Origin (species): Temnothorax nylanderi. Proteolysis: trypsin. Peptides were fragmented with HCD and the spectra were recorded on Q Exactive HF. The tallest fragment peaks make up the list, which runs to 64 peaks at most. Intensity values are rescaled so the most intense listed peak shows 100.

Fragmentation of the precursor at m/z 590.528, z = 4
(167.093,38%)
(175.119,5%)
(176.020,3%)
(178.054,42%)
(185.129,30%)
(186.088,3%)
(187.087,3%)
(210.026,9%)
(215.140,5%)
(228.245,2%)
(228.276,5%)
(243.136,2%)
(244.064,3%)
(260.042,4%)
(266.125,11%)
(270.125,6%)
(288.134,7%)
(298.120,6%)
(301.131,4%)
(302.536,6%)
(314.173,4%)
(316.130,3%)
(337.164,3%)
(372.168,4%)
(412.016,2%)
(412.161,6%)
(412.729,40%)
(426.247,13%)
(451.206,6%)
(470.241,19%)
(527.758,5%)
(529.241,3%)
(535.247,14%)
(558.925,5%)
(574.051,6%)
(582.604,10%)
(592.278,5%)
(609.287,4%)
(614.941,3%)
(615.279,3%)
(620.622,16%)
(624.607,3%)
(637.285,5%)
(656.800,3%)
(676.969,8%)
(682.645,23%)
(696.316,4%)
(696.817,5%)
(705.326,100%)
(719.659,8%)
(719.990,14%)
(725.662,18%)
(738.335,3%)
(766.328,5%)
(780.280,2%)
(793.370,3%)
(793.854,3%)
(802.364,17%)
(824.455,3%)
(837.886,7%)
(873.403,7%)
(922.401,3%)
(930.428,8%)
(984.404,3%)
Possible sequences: {"ALEWNAAH[+57.0215]PEEDDGGQRPPGR": 0.90}
Modified residues: carbamidomethylation on H8
Calculated mass: 2358.0737 Da
Backbone bonds with an ion: 14 of 20
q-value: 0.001
Observed mass: 2358.083 Da
Order not shown by the fragments: A1-L2, G14-R17, P18-G20
Peak annotations: 175.119 y1, 426.247 y4, 824.455 y8, 412.729 y8++, 470.241 y9++, 527.758 y10++, 592.278 y11++, 656.800 y12++, 705.326 y13++, 802.364 y14++, 535.247 y14+++, 837.886 y15++, 558.925 y15+++, 873.403 y16++, 582.604 y16+++, 930.428 y17++, 620.622 y17+++, 682.645 y18+++, 725.662 y19+++, 185.129 b2, 314.173 b3, 696.316 y13-H2O++, 696.817 y13-NH3++, 793.854 y14-NH3++, 186.088 int. NA, 215.140 int. LE-CO, 243.136 int. LE, 266.125 int. AH[+57.0215], 288.134 int. EW-CO, 298.120 int. EW-H2O, 301.131 int. WN, 316.130 int. EW, 337.164 int. AAH[+57.0215], 372.168 int. WNA, 451.206 int. NAAH[+57.0215]